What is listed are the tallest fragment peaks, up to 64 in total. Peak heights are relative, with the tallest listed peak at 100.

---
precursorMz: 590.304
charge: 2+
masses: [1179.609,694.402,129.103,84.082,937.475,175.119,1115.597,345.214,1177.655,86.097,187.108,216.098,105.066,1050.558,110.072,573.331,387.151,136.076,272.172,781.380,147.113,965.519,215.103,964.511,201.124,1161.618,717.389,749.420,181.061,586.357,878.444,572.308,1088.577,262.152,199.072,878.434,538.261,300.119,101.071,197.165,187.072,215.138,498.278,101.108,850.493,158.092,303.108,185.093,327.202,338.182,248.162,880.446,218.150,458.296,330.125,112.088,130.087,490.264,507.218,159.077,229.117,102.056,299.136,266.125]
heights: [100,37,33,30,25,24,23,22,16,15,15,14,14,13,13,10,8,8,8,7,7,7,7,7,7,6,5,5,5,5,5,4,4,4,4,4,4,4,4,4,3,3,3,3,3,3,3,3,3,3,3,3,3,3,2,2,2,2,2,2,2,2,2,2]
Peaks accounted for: 147.113 (y(1) +K); 248.162 (y(2) +T); 345.214 (y(3) +P); 458.296 (y(4) +L); 586.357 (y(6) +GA); 749.420 (y(7) +Y); 964.511 (y(10) +SGA); 216.098 (b(2) +SQ); 129.103 (y(1)-H2O); 130.087 (y(1)-NH3); 327.202 (y(3)-H2O); 199.072 (b(2)-NH3); 1179.609 (p); 84.082 (Imm-K-NH3); 86.097 (Imm-L/I); 101.071 (Imm-Q); 101.108 (Imm-K); 136.076 (Imm-Y); 965.519 (y(10) 13C)
Possible identities:
- SQSGAYGALPTK - 99%
Matched intensity: 46%
Species: Streptomyces rimosus
Order taken from the database: S1-Q2, S3-A5, G7-A8

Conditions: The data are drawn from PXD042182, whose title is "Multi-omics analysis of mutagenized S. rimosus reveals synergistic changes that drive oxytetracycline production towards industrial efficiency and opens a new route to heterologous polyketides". This sample is of Streptomyces rimosus subsp. rimosus origin. Experimental condition: material: cells. Proteins were cut into peptides with trypsin. Instrument = Q Exactive HF. These are deconvoluted peaks, so an ion of higher charge, the precursor included, can appear at its 1+ m/z.